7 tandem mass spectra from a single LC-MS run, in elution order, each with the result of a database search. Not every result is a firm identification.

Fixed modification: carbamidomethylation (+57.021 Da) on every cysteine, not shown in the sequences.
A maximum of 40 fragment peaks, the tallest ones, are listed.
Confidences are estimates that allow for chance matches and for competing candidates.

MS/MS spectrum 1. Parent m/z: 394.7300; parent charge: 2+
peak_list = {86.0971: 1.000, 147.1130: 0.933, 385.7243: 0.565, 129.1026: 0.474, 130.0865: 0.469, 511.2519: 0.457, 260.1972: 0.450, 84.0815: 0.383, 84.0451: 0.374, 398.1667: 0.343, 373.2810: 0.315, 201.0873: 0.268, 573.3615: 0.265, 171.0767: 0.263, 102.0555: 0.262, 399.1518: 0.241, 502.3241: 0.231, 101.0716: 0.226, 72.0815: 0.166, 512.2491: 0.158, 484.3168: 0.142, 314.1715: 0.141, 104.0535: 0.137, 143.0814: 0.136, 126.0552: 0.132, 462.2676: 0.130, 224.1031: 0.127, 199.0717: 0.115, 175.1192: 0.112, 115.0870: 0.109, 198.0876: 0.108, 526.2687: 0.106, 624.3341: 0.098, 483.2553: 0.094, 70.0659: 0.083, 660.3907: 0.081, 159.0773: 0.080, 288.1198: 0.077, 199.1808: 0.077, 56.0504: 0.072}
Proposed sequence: QSAELLK (very high, 98%)
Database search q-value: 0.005
Interpreted peaks:
imm E-H2O	84.0451
imm K-NH3	84.0815
imm L/I	86.0971
a1	101.0716
imm E	102.0555
y1-H2O	129.1026
y1-NH3	130.0865
y1	147.1130
internal SA	159.0773
b2-H2O	198.0876
b2-NH3	199.0717
internal AE	201.0873
y2	260.1972
internal SAE	288.1198
internal AEL	314.1715
y3	373.2810
precursor-H2O++	385.7243
b4-H2O	398.1667
b4-NH3	399.1518
y4-H2O	484.3168
y4	502.3241
b5-H2O	511.2519
y5	573.3615
b6-H2O	624.3341
y6	660.3907

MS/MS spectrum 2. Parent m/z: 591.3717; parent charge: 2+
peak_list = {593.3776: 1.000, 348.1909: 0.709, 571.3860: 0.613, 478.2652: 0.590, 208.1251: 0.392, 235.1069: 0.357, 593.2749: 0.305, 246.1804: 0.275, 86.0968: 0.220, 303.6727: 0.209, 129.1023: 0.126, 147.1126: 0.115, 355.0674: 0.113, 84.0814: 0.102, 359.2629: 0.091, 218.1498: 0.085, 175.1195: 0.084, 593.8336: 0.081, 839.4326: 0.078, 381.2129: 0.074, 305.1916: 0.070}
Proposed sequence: unidentified

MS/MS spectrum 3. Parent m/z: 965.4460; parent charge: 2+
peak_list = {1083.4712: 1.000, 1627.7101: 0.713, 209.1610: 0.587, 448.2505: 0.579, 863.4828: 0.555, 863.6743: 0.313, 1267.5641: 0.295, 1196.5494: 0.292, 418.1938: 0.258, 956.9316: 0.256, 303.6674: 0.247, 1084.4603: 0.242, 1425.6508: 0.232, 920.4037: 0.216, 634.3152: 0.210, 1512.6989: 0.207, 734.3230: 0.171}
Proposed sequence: unassigned

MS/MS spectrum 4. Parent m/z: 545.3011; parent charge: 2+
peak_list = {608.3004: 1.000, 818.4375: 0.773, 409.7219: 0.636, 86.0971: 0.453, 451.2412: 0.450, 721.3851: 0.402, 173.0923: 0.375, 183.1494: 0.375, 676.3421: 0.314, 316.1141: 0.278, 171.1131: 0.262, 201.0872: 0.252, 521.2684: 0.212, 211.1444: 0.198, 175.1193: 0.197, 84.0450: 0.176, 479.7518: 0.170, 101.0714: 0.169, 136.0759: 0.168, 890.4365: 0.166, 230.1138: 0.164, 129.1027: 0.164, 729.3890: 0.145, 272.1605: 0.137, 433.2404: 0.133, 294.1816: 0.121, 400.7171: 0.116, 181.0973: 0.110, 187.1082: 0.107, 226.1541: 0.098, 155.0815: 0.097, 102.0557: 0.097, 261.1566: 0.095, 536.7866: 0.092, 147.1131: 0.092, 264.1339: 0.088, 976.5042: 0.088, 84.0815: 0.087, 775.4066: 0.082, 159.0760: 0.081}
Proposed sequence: LGTPLSSSATR (very high, 99%)
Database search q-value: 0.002
Interpreted peaks:
imm L/I	86.0971
internal AT-H2O	155.0815
internal GT	159.0760
b2	171.1131
internal AT	173.0923
y1	175.1193
internal PL-CO	183.1494
internal PL	211.1444
b3	272.1605
y8-H2O++	400.7171
y8++	409.7219
y9-H2O++	451.2412
y10-H2O++	479.7518
y5	521.2684
precursor-NH3++	536.7866
y6	608.3004
y7	721.3851
y8	818.4375
y10	976.5042
Probable second peptide in the scan: AEDVGWTANK, 2+, precursor 545.76. Ions: y1 147.1131, b2 201.0872, y2 261.1566, b3 316.1141, y4 433.2404, y6 676.3421, y7 775.4066, y8 890.4365

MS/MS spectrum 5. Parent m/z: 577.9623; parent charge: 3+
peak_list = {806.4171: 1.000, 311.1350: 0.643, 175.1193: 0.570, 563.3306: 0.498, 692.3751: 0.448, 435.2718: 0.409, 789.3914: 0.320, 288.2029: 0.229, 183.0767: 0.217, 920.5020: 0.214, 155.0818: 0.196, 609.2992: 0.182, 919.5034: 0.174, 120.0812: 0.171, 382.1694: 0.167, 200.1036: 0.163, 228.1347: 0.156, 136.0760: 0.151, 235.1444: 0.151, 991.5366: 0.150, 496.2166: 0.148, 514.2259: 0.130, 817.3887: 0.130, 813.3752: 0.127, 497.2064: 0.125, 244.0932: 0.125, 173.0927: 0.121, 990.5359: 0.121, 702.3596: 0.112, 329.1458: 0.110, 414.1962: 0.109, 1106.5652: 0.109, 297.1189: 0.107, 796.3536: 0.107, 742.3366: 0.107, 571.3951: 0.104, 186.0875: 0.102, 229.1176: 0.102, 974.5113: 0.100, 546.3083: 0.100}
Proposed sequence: no confident match

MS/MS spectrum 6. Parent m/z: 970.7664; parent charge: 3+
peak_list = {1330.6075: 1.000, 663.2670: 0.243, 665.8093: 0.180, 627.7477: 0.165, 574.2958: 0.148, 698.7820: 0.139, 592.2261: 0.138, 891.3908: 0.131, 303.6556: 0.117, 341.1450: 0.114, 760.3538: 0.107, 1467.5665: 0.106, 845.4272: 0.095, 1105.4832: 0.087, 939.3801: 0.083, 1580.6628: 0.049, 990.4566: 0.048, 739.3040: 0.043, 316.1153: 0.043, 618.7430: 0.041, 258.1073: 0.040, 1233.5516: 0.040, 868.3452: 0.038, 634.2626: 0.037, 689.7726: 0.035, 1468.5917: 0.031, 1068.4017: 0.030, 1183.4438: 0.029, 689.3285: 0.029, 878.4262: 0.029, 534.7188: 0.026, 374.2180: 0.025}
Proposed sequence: unidentified

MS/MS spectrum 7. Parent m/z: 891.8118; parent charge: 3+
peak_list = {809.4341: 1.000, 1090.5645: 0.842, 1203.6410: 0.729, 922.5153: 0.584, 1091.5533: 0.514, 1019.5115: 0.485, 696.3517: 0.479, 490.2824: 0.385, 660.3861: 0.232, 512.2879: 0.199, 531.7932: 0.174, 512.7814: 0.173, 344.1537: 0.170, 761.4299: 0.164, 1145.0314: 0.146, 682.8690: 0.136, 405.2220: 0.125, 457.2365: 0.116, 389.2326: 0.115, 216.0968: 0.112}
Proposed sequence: unidentified

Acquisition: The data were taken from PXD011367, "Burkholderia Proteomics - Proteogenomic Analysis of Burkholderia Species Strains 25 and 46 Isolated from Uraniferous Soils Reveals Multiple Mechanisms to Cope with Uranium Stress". In terms of species, the sample is from Burkholderia sp. H5.7(2011). Sample conditions: strain: SRS-46; genome: SAMN08567954; material: cells; treatment: untreated (no uranium); dose: 0 µM uranium; time: 1 day; medium: 4 M medium with 0.04% yeast extract. The protease here was trypsin. Analysis was carried out on Q Exactive.